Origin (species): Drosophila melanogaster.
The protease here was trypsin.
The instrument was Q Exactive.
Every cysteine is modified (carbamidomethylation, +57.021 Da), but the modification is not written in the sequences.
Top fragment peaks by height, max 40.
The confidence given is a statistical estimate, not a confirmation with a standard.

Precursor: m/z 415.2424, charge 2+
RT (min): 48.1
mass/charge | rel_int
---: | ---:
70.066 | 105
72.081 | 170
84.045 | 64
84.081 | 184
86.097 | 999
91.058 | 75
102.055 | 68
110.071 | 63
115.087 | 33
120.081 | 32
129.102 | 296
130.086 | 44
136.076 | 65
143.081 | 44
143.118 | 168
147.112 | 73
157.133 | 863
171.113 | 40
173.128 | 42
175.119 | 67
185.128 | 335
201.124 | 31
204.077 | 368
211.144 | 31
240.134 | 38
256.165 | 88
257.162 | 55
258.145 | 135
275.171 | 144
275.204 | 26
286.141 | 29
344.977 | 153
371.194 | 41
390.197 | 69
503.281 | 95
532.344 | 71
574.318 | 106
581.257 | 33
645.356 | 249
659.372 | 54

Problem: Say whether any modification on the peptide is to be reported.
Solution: No modifications to list.

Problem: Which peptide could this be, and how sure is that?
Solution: ALAALDQK (confidence 0.99)

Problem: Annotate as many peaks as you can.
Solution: 84.05 immonium Q-NH3, 84.08 immonium K-NH3, 86.10 immonium L/I, 115.09 int(AA-CO), 129.10 y1-H2O, 130.09 y1-NH3, 143.08 int(AA), 147.11 y1, 157.13 a2, 185.13 b2, 256.17 b3, 257.16 y2-H2O, 258.15 y2-NH3, 275.17 y2, 371.19 int(AALD), 390.20 y3, 503.28 y4, 574.32 y5, 645.36 y6

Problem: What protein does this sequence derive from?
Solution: Spectrin alpha chain (alpha-Spec, P13395), residues 2097 to 2104.